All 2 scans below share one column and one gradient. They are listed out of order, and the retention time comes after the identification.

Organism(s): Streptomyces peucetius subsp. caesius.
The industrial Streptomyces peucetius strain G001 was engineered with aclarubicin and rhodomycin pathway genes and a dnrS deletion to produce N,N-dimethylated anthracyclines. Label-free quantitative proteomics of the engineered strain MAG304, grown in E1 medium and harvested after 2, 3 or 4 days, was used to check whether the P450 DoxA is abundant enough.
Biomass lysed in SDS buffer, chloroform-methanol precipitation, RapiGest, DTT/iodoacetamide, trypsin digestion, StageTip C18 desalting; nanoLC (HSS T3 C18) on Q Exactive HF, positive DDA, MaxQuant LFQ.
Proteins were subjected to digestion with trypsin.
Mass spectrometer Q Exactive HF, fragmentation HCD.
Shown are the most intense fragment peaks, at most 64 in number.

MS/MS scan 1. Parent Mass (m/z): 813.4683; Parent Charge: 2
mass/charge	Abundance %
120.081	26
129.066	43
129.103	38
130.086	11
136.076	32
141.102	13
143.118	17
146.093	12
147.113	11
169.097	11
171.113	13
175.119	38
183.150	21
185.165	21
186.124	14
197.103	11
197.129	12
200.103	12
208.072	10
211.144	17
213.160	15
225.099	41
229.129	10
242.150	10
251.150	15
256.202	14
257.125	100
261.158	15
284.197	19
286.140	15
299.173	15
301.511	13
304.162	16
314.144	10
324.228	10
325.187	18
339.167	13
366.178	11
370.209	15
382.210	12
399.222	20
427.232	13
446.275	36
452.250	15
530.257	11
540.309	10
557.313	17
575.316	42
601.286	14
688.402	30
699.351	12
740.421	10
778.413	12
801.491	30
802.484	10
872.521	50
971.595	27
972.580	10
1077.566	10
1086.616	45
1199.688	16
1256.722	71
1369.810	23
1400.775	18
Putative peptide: GAQLGLDVALIEK[+57.0215]NK
Confidence: 0.90
Matched peaks: 147.113 = y1, 261.158 = y2, 446.275 = y3, 575.316 = y4, 688.402 = y5, 801.491 = y6, 872.521 = y7, 971.595 = y8, 1086.616 = y9, 1199.688 = y10, 1256.722 = y11, 1369.810 = y12, 129.066 = b2, 257.125 = b3, 370.209 = b4, 427.232 = b5, 540.309 = b6, 740.421 = b14^2, 129.103 = y1-18, 130.086 = y1-17, 557.313 = y4-18, 229.129 = a3, 143.118 = int. LG-28, 171.113 = int. LG, 200.103 = int. AQ, 242.150 = int. QL, 284.197 = int. LGL, 286.140 = int. GLD, 299.173 = int. QLG, 399.222 = int. LGLD
Eluted at 47.6 min

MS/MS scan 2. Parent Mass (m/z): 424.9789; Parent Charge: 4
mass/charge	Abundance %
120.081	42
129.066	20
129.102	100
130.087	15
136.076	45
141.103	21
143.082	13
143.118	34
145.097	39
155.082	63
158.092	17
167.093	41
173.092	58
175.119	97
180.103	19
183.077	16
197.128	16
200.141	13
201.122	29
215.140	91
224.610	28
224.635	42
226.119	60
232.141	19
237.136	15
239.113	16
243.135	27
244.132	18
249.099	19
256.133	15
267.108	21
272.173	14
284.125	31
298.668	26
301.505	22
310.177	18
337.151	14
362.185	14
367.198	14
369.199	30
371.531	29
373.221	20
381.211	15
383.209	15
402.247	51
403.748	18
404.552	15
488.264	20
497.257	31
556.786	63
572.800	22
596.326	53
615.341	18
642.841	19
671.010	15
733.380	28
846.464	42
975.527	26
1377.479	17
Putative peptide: LEATAVHELHH[+57.0215]NLR
Confidence: 0.90
Matched peaks: 175.119 = y1, 402.247 = y3, 596.326 = y4, 298.668 = y4^2, 733.380 = y5, 367.198 = y5^2, 846.464 = y6, 975.527 = y7, 488.264 = y7^2, 556.786 = y8^2, 371.531 = y8^3, 404.552 = y9^3, 243.135 = b2, 158.092 = y1-17, 215.140 = a2, 226.119 = int. ATA-18, 244.132 = int. ATA
Eluted at 25.6 min